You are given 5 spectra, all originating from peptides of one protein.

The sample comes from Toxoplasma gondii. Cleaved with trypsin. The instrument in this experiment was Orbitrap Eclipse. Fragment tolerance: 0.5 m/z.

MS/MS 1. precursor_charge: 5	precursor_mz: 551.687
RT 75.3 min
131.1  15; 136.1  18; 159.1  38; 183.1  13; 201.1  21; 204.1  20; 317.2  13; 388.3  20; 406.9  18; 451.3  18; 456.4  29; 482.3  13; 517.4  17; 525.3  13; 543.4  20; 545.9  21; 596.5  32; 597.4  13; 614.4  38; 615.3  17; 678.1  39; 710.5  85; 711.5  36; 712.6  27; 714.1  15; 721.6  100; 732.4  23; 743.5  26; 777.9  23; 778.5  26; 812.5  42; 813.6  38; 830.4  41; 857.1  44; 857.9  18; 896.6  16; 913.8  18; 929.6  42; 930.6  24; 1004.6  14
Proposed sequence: GRLESAESVISALSYTGHADPPQALGK
Probability: 99%
Marked peaks:
  721.6 y14^2+
  710.5 y7
  857.1 y17^2+
  929.6 b9
  812.5 b8-18
  830.4 b8
  678.1 y13^2+
  614.4 b6
  159.1 y3^2+
  711.5 y7 iso1
  596.5 y12^2+
  456.4 b4
  743.5 b7
  930.6 b9 iso1
  777.9 y15^2+
  545.9 y11^2+
  388.3 y4
  543.4 b5
  204.1 y2
  913.8 y18^2+
  136.1 imm Y
  615.3 b6 iso1
  517.4 y10^2+
  896.6 y9
  317.2 y3
  525.3 b5-18

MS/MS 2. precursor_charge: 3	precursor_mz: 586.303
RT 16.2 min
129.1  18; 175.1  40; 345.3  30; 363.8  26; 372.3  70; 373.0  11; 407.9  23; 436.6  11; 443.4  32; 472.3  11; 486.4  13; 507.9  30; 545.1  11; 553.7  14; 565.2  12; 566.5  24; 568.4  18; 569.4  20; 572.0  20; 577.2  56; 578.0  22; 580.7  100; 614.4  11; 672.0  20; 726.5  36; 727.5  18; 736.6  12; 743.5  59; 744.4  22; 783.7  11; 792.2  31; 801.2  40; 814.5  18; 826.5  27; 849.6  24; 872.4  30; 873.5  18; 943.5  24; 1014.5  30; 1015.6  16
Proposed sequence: REEAQEEAAPTLTRR
Probability: 99%
Marked peaks:
  580.7 precursor-18^3+
  372.3 b6^2+ or y6^2+
  743.5 y6 or b6
  801.2 y14^2+
  175.1 y1
  726.5 y6-17 or b6-17
  443.4 y8^2+
  792.2 b14^2+
  507.9 y9^2+ or b9^2+
  1014.5 b9 or y9
  872.4 b7
  943.5 b8
  407.9 y7^2+
  672.0 y12^2+
  129.1 a1
  814.5 y7
  873.5 b7 iso1
  486.4 b4
  736.6 y13^2+
  472.3 b8^2+
  614.4 b5
  436.6 b7^2+

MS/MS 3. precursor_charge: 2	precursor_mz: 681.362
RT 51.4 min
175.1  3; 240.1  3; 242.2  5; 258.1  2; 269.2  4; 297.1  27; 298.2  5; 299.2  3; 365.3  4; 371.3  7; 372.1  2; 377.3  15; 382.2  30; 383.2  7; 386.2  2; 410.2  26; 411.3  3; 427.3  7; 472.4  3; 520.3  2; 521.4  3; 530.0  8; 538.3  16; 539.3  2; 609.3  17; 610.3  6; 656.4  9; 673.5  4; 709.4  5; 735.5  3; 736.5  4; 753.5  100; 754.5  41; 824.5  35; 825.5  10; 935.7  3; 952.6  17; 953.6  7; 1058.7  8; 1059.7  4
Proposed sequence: [Gln->pyro-Glu]-QGAGLQAPPSTPVR
Probability: 99%
Marked peaks:
  753.5 y7
  754.5 y7 iso1
  824.5 y8
  382.2 a5
  297.1 b4
  410.2 b5
  609.3 b7
  952.6 y9
  538.3 b6
  377.3 y7^2+
  825.5 y8 iso1
  656.4 y6
  953.6 y9 iso1
  371.3 y3
  610.3 b7 iso1
  269.2 a4
  736.5 y7-17
  411.3 b5 iso1
  521.4 b6-17
  472.4 y4
  735.5 y7-18
  175.1 y1
  240.1 b3
  372.1 y3 iso1
  520.3 b6-18
  539.3 b6 iso1

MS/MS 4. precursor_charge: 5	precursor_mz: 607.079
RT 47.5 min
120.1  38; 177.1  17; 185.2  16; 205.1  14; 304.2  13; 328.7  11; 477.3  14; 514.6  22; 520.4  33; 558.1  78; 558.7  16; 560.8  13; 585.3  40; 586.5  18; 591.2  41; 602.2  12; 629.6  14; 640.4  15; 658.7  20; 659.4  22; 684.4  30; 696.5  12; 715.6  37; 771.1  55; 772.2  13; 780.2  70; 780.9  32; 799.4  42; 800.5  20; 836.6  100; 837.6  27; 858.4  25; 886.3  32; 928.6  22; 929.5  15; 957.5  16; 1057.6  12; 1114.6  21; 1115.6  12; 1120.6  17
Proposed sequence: VAREEVDEEGFVIEDGHYVSGSEHEGR
Probability: 99%
Marked peaks:
  836.6 y15^2+
  558.1 y15^3+ or b10^2+
  780.2 y14^2+
  799.4 b7
  591.2 y16^3+
  585.3 b5
  120.1 imm F
  715.6 y13^2+
  520.4 y14^3+
  886.3 y16^2+
  684.4 b6
  858.4 y8
  928.6 b8
  659.4 y18^3+
  1114.6 b10
  800.5 b7 iso1
  586.5 b5 iso1
  1120.6 y10
  957.5 y9
  929.5 b8 iso1
  629.6 y11^2+
  477.3 y13^3+
  560.8 y10^2+
  1057.6 b9
  1115.6 b10 iso1

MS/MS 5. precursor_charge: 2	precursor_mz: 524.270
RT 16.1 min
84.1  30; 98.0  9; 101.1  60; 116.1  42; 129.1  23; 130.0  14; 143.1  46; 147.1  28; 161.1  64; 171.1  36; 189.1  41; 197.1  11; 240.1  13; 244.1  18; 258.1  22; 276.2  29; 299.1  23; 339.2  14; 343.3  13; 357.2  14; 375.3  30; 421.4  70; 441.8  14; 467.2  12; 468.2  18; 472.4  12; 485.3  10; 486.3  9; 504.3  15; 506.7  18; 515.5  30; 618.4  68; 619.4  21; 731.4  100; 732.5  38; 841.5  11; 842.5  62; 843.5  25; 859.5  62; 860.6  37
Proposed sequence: STQLNEVEK
Probability: 99%
Marked peaks:
  731.4 y6
  618.4 y5
  161.1 a2
  842.5 y7-17
  859.5 y7
  189.1 b2
  732.5 y6 iso1
  860.6 y7 iso1
  171.1 b2-18
  515.5 precursor-18^2+
  375.3 y3
  276.2 y2
  147.1 y1
  843.5 y7-17 iso1
  129.1 y1-18
  299.1 b3-18
  258.1 y2-18
  619.4 y5 iso1
  504.3 y4
  357.2 y3-18 or y6-18^2+
  841.5 y7-18

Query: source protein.
Transmembrane protein (TGME49_311230, A0A125YPQ0).